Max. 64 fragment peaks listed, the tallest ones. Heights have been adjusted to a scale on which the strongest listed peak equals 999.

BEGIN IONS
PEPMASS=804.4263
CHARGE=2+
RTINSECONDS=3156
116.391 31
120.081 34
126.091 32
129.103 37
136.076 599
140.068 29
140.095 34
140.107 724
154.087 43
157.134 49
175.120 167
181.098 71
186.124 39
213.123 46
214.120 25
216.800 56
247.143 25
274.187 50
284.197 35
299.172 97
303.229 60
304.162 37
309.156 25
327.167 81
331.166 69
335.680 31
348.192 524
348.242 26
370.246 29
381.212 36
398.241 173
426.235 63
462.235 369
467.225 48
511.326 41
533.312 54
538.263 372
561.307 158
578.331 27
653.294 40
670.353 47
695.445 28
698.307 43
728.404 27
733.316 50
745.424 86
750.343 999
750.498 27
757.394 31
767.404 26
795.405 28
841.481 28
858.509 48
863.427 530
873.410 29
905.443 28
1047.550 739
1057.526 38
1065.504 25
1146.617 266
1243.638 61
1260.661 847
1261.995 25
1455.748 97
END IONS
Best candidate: YK(prop)NVK(prop)LPDAYER, probability 90%
PTMs: propionylation on K2 and propionylation on K5; Molecular formula: C74H114N18O22; Theoretical neutral mass: 1606.8355 Da; Share of listed intensity explained: 76%; Bond coverage: 10 of 11; From protein: Glucose-6-phosphate 1-dehydrogenase (G6PD, P11413); Neutral mass: 1606.838 Da; Stretches of unproven order: Y1-K2
Identified fragments: 175.120 y1, 304.162 y2, 467.225 y3, 538.263 y4, 653.294 y5, 750.343 y6, 863.427 y7, 1047.550 y8, 1146.617 y9, 1260.661 y10, 348.192 b2, 462.235 b3, 561.307 b4, 745.424 b5, 858.509 b6, 733.316 y6-NH3, 1243.638 y10-NH3, 331.166 b2-NH3, 728.404 b5-NH3, 841.481 b6-NH3, 533.312 a4, 186.124 internal-NV-CO, 214.120 internal-NV, 284.197 internal-VK(prop), 299.172 internal-K(prop)N, 398.241 internal-K(prop)NV, 511.326 internal-NVK(prop)L, 136.076 immonium Y

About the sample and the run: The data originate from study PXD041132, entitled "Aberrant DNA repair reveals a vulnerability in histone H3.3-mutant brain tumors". Sample source (organism): Homo sapiens. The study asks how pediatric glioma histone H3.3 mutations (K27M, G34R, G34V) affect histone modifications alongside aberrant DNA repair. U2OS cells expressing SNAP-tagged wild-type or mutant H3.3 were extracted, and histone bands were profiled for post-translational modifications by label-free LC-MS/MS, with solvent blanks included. Conditions of this sample: strain: U2OS; material: cells (histone gel bands from total extract). The proteins were cleaved with trypsin. The peptide ions were fragmented by HCD; the mass spectrometer was Q Exactive HF.